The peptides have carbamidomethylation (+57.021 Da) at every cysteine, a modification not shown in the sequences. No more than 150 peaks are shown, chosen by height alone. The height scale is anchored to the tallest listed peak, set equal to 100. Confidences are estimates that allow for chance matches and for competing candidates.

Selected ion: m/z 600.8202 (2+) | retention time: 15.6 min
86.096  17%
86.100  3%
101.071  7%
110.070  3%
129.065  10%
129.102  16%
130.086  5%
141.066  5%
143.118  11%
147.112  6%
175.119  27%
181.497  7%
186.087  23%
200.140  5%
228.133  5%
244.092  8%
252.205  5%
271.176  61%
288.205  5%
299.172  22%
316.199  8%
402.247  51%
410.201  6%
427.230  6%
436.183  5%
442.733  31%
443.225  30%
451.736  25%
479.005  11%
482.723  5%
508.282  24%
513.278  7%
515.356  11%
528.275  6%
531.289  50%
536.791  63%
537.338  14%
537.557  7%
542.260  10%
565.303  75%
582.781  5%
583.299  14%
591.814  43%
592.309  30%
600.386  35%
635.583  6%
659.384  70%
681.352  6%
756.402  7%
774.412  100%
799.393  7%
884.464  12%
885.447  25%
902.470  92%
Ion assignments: 175.119: y1 | 288.205: y2 | 402.247: y4 | 531.289: y5 | 659.384: y6 | 774.412: y7 | 902.470: y8 | 451.736: y8++ | 508.282: y9++ | 536.791: y10++ | 565.303: y11++ | 129.065: b2 | 186.087: b3 | 299.172: b4 | 427.230: b5 | 542.260: b6 | 799.393: b8 | 271.176: y2-NH3 | 513.278: y5-H2O | 756.402: y7-H2O | 884.464: y8-H2O | 885.447: y8-NH3 | 442.733: y8-H2O++ | 443.225: y8-NH3++ | 528.275: y10-NH3++ | 410.201: b5-NH3 | 101.071: a2 | 591.814: precursor-H2O++ | 228.133: internal GGL | 244.092: internal QD | 86.096: immonium L/I
Ranked matches:
#1 AGGLQDKEGGIR, 99%
Modifications: none
Elemental formula: C49H85N17O18
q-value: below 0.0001
Protein: NAD(P)-binding domain-containing protein (KIW84_034442, A0A9D4Y402)
Position in protein: 250-261
Protein's organism: Pisum sativum
Observed mass: 1199.626 Da
Order not shown by the fragments: none

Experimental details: The sample is from Lathyrus oleraceus. Peptides were produced with trypsin as the protease. Instrument | Orbitrap Eclipse.